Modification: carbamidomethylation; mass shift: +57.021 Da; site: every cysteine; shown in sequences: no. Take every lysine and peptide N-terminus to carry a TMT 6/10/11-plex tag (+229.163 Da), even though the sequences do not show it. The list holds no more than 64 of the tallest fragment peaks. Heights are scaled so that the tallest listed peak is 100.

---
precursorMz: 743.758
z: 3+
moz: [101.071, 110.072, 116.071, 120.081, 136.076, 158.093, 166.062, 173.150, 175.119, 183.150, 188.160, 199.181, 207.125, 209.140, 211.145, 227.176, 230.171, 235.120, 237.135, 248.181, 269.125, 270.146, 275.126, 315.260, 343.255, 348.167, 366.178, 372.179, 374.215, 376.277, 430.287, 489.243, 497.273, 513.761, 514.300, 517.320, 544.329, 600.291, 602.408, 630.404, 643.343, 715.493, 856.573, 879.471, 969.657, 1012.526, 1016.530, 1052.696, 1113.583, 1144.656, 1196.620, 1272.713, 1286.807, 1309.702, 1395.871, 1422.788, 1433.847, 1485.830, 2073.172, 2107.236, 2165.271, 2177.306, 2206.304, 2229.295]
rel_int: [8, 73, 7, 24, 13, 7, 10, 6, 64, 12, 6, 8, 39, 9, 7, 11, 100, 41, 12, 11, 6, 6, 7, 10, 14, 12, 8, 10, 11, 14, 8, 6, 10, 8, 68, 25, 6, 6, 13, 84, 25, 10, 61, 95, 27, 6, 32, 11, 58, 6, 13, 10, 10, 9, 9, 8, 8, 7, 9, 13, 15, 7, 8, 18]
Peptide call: LSSLIILM(ox)PHHVEPLER - 0.99
Formula: C98[13C]4H170N25[15N]O27S | Protein's organism: Homo sapiens | Precursor neutral mass: 2228.252 Da | Residues the ladder does not order: H11-V12, P14-E16
Identified fragments:
  230.171 cleaved tag
  879.471 y7
  630.404 b4
  110.072 Imm-H
  514.300 y4
  175.119 y1
  856.573 b6
  1113.583 y9
  235.120 int. PH
  207.125 int. PH-CO
  1016.530 y8
  969.657 b7
  643.343 y5
  517.320 b3
  343.255 b1
  602.408 a4
  1196.620 y10-CH4SO
  237.135 int. HV
  348.167 int. HVE-H2O
  183.150 int. PL-CO
  1052.696 b8-CH4SO
  227.176 int. LI
  372.179 int. PHH
  315.260 a1
  497.273 y4-NH3
  1286.807 b10-CH4SO
  209.140 int. HV-CO
  1309.702 y11-CH4SO
  366.178 int. HVE
  1422.788 y12-CH4SO
  199.181 int. LI-CO
  430.287 b2
  158.093 y1-NH3
  275.126 int. HH
  211.145 int. PL
  600.291 int. PHHVE

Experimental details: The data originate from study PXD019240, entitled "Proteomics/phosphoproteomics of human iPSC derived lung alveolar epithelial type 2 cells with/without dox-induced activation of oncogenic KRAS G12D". Species: Homo sapiens. Sample details: strain: iPSC line with NKX2-1 GFP and SFTPC tdTomato reporters; material: iPSC-derived alveolar epithelial type 2 cells; genotype: doxycycline-inducible KRAS G12D in AAVS1; extract: whole proteome; tmt mix: doxycycline vs vehicle. Digestion protease: trypsin. Analysis was carried out on Q Exactive HF-X. Fragments with a clear isotope pattern were recalculated as singly charged ions.